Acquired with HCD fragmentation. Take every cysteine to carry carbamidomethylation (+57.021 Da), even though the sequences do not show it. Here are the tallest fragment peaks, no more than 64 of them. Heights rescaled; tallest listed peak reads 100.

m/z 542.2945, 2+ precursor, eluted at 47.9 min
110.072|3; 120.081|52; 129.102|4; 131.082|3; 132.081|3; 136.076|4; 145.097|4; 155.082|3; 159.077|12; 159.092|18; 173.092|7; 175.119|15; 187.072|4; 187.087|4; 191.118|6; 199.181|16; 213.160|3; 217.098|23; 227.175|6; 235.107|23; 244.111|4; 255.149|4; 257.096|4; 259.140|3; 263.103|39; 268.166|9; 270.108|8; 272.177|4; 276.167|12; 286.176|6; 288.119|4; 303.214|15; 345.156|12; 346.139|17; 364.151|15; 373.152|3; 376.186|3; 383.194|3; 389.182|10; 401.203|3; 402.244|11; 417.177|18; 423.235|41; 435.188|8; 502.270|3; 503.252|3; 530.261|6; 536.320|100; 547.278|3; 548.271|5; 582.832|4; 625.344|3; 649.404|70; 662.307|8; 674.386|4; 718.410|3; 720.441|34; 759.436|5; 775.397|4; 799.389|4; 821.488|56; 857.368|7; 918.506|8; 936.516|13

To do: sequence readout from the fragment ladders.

The precursor ion (m/z 542.2945, charge 2+) has a neutral mass of 1082.574 Da.

The y series goes from the C-terminus, and its starting value is water plus a proton (19.018):
y1 175.119: +156.101 = R
y2 276.167: +101.048 = T
y3 423.235: +147.068 = F
y4 536.320: +113.085 = L/I
y5 649.404: +113.084 = L/I
y6 720.441: +71.037 = A
y7 821.488: +101.047 = T
y8 936.516: +115.028 = D
Between the last y ion and the whole peptide (MH+): 147.07 = F

b fragments, read from the N-terminus, starting with one proton (1.007):
b2 263.103: +262.096 = a mass that would fit D + F, or M + M
b3 364.151: +101.048 = T
b4 435.188: +71.037 = A
b5 548.271: +113.083 = L/I

Calculated mass 1082.576 Da; matched peptide FDTAILFTR. The ladders do not distinguish L from I.

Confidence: confident, 99%
Annotation:
| m/z | ion |
|---|---|
| 120.08 | imm(F) |
| 145.10 | internal-TA-CO |
| 155.08 | internal-TA-H2O |
| 173.09 | internal-TA |
| 175.12 | y1 |
| 199.18 | internal-IL-CO |
| 227.18 | internal-IL |
| 235.11 | a2 |
| 259.14 | y2-NH3 |
| 263.10 | b2 |
| 268.17 | internal-TAI-H2O |
| 270.11 | internal-DTA-H2O |
| 276.17 | y2 |
| 286.18 | internal-TAI |
| 288.12 | internal-DTA |
| 346.14 | b3-H2O |
| 364.15 | b3 |
| 401.20 | internal-DTAI |
| 402.24 | y7-H2O^2 |
| 417.18 | b4-H2O |
| 423.24 | y3 |
| 435.19 | b4 |
| 530.26 | b5-H2O |
| 536.32 | y4 |
| 548.27 | b5 |
| 649.40 | y5 |
| 720.44 | y6 |
| 821.49 | y7 |
| 918.51 | y8-H2O |
| 936.52 | y8 |